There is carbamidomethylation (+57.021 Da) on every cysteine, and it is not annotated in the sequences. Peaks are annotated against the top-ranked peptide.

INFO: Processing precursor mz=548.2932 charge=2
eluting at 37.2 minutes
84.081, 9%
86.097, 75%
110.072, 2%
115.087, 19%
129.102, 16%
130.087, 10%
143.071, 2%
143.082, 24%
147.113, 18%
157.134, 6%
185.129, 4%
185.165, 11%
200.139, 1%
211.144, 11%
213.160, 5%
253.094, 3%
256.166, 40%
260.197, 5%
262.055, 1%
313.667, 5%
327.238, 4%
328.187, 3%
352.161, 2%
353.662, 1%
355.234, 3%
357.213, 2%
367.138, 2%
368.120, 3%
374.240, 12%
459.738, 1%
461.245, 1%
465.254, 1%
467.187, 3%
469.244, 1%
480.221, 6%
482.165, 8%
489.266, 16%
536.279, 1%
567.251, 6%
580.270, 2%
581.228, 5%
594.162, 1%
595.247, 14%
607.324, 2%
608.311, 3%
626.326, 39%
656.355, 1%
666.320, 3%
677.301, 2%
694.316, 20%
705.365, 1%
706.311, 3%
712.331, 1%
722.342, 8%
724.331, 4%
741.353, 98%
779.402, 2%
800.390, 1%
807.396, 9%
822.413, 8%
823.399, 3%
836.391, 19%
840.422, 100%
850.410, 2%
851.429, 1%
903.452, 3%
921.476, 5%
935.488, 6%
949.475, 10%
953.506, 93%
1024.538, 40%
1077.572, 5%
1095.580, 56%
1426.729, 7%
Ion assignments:
mz,ion
840.422,y7
741.353,y6
953.506,y8
86.097,imm L/I
1095.580,parent
256.166,b3
1024.538,y9
626.326,y5
143.082,b2
115.087,a2
836.391,b8
147.113,y1
129.102,y1-18
489.266,y4
374.240,y3
185.165,LV-28 internal
130.087,y1-17
949.475,b9
84.081,imm K-17
822.413,y7-18
722.342,b7
482.165,DHDN internal
935.488,y8-18
157.134,AL-28 internal
480.221,HDNI internal
313.667,y5(2+)
260.197,y2
213.160,LV internal
921.476,a9
327.238,a4
185.129,AL internal
724.331,y6-17
253.094,DH internal
823.399,y7-17
355.234,b4
328.187,LVD internal
368.120,DHD internal
467.187,VDHD internal
608.311,y5-18
607.324,b6
110.072,imm H
367.138,HDN internal
357.213,y3-17
352.161,VDH internal
Match: AALVDHDNIK
Assignment confidence: 0.99
Modified residues: none
Calculated mass: 1094.5720 Da
Error: -0.2 ppm
Matched intensity: 88%
Cleavages seen: 9 of 9
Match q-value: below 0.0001
Precursor neutral mass: 1094.572 Da

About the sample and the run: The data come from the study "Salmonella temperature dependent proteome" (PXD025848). The specimen is from Salmonella enterica subsp. enterica serovar Typhimurium str. 14028S. Conditions of this sample: strain: 14028s (NCTC 12023); genotype: wild type; material: whole cell lysate; treatment: growth temperature 20 °C; medium: LB medium. The peptides result from digestion with trypsin. Instrument of acquisition: Q Exactive.